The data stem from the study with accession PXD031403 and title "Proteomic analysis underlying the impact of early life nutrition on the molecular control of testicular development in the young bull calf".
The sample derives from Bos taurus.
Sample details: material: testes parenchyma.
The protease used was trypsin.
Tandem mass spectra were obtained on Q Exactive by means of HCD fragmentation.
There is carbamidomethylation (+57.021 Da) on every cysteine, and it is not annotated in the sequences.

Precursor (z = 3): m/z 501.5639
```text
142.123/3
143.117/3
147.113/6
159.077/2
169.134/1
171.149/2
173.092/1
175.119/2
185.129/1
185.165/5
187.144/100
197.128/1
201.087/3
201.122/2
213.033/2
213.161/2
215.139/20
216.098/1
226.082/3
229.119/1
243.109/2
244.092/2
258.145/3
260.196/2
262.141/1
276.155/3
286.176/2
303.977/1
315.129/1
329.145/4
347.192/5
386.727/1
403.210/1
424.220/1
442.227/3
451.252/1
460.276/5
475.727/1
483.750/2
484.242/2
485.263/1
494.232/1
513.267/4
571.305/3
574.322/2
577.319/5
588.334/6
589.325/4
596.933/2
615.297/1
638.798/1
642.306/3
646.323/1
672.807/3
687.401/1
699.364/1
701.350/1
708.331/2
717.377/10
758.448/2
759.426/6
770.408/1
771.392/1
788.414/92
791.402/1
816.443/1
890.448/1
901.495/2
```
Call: SADLEHDQTMLDK
Chance of being right: 0.90
Modifications: none
Formula: C61H99N17O25S
Monoisotopic mass: 1501.6719 Da
Mass error: -1.3 ppm
Intensity explained: 4%
Cleavages seen: 6 of 12
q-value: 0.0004
Residues whose order the peaks leave open: L4-E5, H6-L11
Fragment annotation:
- 147.113: y1+
- 672.807: y11++
- 159.077: b2+
- 708.331: y12++
- 262.141: y2+
- 494.232: y8++
- 615.297: y10++